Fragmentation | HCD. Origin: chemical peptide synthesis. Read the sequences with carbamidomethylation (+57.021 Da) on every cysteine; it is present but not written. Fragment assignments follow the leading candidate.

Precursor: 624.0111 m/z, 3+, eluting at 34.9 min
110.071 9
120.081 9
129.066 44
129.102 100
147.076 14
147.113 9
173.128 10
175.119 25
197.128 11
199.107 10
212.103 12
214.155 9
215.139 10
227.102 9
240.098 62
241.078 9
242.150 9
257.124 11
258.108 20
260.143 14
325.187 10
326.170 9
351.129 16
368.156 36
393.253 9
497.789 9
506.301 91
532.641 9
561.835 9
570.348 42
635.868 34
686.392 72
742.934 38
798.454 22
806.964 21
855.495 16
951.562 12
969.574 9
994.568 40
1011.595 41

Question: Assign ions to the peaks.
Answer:
mz,ion
175.119,y1 +R
393.253,y6^2
1011.595,y8 +PE
506.301,y8^2
570.348,y9^2 +K
635.868,y10^2 +M
686.392,y11^2 +T
742.934,y12^2 +L
806.964,y13^2 +Q
258.108,b2 +EQ
994.568,y8-NH3
497.789,y8-NH3^2
561.835,y9-NH3^2
798.454,y13-NH3^2
240.098,b2-H2O
241.078,b2-NH3
368.156,b3-H2O
197.128,int(LT-H2O)
199.107,int(PE-CO)
214.155,int(QL-CO)
215.139,int(LT)
227.102,int(PE)
242.150,int(QL)
257.124,int(QQ)
260.143,int(MK)

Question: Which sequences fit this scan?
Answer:
  EQQLTMKPEEIVRLR | 0.99